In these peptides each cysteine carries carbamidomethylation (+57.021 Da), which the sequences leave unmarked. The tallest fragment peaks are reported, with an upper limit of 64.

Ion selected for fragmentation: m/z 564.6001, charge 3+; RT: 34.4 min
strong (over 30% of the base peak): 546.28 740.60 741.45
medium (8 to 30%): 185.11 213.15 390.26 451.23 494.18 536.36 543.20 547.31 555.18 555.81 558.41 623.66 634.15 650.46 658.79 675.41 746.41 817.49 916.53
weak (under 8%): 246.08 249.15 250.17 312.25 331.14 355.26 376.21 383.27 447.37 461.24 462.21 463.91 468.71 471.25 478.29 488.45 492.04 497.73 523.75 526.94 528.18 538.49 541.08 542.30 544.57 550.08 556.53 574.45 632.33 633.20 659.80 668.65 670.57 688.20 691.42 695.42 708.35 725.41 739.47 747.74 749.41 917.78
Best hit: VIYAM(+15.99)YDGGYRPDR - 0.90
Modified residues: oxidation on M5
Chemical formula: C75H110N20O23S
Theoretical neutral mass: 1690.7773 Da
Explained intensity: 34%
Precursor neutral mass: 1690.778 Da
Marked peaks: y4 at 543.20; y10^2 at 623.66; y11^2 at 658.79; y12^2 at 740.60; b2 at 213.15; b3 at 376.21; b4 at 447.37; y6-NH3 at 746.41; a2 at 185.11; y12^3 or b9^2 at 494.18

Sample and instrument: Source organism: Cutibacterium granulosum DSM 20700. Proteins were subjected to digestion with trypsin. MS2 spectra: CID, acquired on Orbitrap Fusion Lumos. The fragment scans are low resolution (about ±0.5 m/z).